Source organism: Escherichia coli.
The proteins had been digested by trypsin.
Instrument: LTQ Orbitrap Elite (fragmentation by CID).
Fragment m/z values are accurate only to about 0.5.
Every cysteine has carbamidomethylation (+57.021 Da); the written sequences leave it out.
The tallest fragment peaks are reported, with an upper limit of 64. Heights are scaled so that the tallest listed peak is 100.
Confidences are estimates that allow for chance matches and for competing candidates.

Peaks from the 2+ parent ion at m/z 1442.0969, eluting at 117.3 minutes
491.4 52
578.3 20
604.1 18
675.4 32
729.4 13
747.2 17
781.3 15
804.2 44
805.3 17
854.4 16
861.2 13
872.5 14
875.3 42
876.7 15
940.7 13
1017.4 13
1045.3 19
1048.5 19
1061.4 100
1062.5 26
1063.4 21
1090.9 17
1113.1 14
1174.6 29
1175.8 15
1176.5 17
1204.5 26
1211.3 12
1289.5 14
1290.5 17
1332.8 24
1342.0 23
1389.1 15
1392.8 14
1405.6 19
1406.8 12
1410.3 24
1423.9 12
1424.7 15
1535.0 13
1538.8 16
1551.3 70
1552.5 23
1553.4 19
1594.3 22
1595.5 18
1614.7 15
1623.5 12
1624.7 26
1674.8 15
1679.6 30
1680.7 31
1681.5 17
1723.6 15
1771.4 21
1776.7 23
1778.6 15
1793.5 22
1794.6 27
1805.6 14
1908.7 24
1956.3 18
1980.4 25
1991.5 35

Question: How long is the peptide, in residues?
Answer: Number of residues: 26.

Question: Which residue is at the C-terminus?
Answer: K, that is, lysine.

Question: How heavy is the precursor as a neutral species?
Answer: M = (m/z − 1.00728) × 2 = 2882.179 Da.

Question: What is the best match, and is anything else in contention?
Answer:
1. SDM(ox)NNPADDNNGAM(ox)DDLWAEALSEQK (confidence 99%)

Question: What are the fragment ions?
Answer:
491.4: y4
604.1: y5 +L
675.4: y6 +A
804.2: y7 +E
875.3: y8 +A
1061.4: y9 +W
1174.6: y10 +L
1289.5: y11 +D
1551.3: y13 +M(ox)D
1679.6: y15 +GA
1793.5: y16 +N
861.2: b8
1204.5: b11 +DNN
1594.3: b15
1776.7: y16-NH3
1805.6: b17-NH3
1991.5: b18-NH3
1794.6: a17
805.3: y7 13C
1062.5: y9 13C
1595.5: b15 13C
1680.7: y15 13C

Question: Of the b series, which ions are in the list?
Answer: b8, b11 and b15.

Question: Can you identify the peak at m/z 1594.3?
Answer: At m/z 1594.3: b15, corresponding to the first 15 residues (SDMNNPADDNNGAMD), charge 1+.

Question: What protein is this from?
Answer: Flagellar motor switch protein FliN (fliN, P15070), residues 2 to 27.

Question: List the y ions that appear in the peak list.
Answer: y4, y5, y6, y7, y8, y9, y10, y11, y13, y15 and y16.